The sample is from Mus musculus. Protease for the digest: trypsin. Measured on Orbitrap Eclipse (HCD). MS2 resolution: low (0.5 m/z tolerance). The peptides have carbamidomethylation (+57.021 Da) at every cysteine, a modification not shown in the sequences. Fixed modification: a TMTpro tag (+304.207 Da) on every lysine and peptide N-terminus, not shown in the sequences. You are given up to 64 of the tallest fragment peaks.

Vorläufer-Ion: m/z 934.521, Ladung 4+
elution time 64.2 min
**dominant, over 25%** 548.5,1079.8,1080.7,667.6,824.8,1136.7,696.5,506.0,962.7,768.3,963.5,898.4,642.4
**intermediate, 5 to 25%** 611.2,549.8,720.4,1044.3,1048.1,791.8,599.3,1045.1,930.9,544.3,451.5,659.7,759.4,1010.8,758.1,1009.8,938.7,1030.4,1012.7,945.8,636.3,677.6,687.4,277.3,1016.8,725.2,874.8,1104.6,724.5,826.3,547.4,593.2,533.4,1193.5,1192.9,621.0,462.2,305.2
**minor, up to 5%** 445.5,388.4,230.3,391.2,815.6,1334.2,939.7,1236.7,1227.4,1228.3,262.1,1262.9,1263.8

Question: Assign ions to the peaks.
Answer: y1 +K (451.5), y2 +P (548.5), y3 +E (677.6), y4 +N (791.8), y5 +M[+15.9949] (938.7), y6 +A (1009.8), b4 (1010.8), b4^2 (506.0), b6^2 +PL (611.2), b7 +L (1334.2), b7^2 (667.6), b9^2 +GG (724.5), b10^2 +S (768.3), b13^2 +LM[+15.9949]E (962.7), b14^2 +Y (1044.3), b15^2 +A (1079.8), b18^2 +ILS (1236.7), b18-18^2 (1227.4), b19-18^2 (1262.9), b11^2 or y13^2 (824.8), y5 13C (939.7)

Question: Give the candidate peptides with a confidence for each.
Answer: SGEKPLLGGSLM[+15.9949]EYAILSAIAAM[+15.9949]NEPK (99%)

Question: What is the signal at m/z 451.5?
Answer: m/z 451.5 corresponds to y1, i.e. the last residue (K), charge 1+.